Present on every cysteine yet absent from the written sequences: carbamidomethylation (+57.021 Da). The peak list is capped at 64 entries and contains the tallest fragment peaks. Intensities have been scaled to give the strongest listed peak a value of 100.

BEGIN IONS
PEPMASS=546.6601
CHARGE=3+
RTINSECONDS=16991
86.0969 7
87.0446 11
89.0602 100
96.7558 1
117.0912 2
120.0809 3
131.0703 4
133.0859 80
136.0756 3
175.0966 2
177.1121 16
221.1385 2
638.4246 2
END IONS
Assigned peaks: 638.42 [y6], 86.10 [imm. L/I], 136.08 [imm. Y]
Match: IGPQQSLYIPAPLLK [low]
Precursor neutral mass: 1636.958 Da

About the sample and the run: Sample: Trichoplax sp. H2. Recorded for this sample: material: whole animals. Proteolytic enzyme: trypsin. Instrument: Q Exactive, HCD.